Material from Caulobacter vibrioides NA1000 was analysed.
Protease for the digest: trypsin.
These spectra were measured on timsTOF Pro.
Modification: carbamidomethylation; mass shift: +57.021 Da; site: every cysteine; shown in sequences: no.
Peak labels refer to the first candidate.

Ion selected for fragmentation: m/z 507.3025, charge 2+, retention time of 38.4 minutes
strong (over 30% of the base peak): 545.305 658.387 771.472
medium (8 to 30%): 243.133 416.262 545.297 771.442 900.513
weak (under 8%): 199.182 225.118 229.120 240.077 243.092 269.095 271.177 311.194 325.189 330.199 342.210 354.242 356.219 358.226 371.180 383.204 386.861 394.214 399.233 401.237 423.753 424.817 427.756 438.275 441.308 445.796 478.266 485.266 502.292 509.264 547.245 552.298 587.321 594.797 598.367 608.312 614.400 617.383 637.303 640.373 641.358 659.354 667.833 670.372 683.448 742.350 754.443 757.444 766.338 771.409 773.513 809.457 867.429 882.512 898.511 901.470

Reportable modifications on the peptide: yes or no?
No, none to report.

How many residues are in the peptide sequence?
Residue count: 8.

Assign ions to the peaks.
416.262 y3 +QLR; 545.305 y4 +E; 658.387 y5 +L; 771.472 y6 +I; 900.513 y7 +E; 243.133 b2 +IE; 356.219 b3 +I; 271.177 y2-NH3; 399.233 y3-NH3; 640.373 y5-H2O; 641.358 y5-NH3; 754.443 y6-NH3; 882.512 y7-H2O

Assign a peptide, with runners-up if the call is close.
IEILEQLR
Assignment confidence: 99%
Alternative assignments: none in contention

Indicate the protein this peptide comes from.
UTP--glucose-1-phosphate uridylyltransferase (CCNA_03752, A0A0H3CCD6), residues 91 to 98.